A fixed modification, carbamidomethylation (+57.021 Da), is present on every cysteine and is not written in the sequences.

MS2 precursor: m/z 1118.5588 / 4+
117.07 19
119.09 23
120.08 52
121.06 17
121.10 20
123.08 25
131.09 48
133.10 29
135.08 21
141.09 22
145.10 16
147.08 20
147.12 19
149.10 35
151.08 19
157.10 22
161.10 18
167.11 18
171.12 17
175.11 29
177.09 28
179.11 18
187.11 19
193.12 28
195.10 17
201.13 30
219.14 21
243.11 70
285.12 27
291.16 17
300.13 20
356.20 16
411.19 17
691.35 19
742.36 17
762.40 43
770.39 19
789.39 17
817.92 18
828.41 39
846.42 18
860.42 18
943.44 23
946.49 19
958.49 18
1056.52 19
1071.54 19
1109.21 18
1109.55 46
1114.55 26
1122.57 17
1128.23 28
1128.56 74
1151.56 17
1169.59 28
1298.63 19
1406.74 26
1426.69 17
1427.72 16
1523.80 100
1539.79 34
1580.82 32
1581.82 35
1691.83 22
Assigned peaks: none
Candidate sequences: unassigned
Precursor neutral mass: 4470.206 Da

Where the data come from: Sample from Homo sapiens. Recorded for this sample: material: integrin adhesion complexes from keratinocytes; time: 72 h culture; extract: DTBP-crosslinked integrin adhesion complex isolation, in-gel trypsin digestion. Protease for the digest: trypsin. Instrument: Q Exactive HF.